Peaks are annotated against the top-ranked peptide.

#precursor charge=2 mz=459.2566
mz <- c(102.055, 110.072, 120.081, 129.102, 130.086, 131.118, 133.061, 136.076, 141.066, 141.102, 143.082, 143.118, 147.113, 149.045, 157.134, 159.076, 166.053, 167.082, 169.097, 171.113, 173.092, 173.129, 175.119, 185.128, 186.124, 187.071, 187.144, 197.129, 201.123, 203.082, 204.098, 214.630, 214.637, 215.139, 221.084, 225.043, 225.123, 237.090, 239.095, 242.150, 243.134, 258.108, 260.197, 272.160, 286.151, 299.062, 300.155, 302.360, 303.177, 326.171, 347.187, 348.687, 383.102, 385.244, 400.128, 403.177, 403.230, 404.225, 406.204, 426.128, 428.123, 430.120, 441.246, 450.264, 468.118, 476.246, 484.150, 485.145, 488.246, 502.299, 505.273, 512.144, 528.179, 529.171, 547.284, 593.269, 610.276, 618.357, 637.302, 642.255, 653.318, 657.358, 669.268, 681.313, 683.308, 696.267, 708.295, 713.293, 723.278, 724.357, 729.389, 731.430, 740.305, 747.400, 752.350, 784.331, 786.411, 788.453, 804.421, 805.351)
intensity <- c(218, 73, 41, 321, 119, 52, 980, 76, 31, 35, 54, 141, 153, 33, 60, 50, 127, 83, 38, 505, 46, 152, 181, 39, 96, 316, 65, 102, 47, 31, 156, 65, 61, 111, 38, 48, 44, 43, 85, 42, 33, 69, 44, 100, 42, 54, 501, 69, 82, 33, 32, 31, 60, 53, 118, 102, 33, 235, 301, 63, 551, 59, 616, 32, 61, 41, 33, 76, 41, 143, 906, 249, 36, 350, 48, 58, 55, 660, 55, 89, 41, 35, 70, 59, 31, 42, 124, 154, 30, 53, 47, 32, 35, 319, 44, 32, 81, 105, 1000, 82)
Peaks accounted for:
m/z 175.119: y1 +R
m/z 303.177: y2 +Q
m/z 404.225: y3 +T
m/z 505.273: y4 +T
m/z 618.357: y5 +I
m/z 747.400: y6 +E
m/z 804.421: y7 +G
m/z 171.113: b2 +LG
m/z 300.155: b3 +E
m/z 286.151: y2-NH3
m/z 488.246: y4-NH3
m/z 729.389: y6-H2O
m/z 786.411: y7-H2O
m/z 143.118: a2
m/z 272.160: a3
m/z 102.055: immonium E
Shortlist:
- LGEITTQR (99%)
Mods: none; Matched intensity: 37%; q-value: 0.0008

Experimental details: The sample is from Legionella pneumophila. The peptides result from digestion with trypsin. Spectra were recorded on Q Exactive using HCD fragmentation.